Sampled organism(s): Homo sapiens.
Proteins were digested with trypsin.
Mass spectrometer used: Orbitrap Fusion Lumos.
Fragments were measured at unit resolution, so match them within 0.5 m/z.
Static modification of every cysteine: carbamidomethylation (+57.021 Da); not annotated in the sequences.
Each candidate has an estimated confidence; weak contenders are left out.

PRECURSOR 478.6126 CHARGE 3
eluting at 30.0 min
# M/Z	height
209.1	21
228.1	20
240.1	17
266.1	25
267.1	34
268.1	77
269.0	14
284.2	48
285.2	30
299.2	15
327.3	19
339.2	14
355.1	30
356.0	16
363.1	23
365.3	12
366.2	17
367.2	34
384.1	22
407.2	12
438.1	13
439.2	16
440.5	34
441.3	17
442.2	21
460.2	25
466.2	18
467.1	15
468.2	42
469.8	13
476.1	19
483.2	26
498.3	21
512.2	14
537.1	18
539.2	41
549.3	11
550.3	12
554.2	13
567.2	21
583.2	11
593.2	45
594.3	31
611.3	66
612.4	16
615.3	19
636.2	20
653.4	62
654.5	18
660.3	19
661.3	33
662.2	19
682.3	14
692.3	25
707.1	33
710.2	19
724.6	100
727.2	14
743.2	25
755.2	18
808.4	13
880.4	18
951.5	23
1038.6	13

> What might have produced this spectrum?
* NLVVKRLGYDTR - 90%

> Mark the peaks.
- y6, 724.6
- y5, 611.3
- y6++, 363.1
- b2, 228.1
- b3, 327.3
- y11++, 660.3
- y7, 880.4
- y5 M+1, 612.4
- a3, 299.2
- y4 or b5, 554.2

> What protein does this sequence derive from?
ATP-dependent 6-phosphofructokinase, muscle type (PFKM, P08237), residues 281 to 292.

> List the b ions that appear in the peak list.
b2 and b3.

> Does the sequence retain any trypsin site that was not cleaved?
2, located after K5 and R6.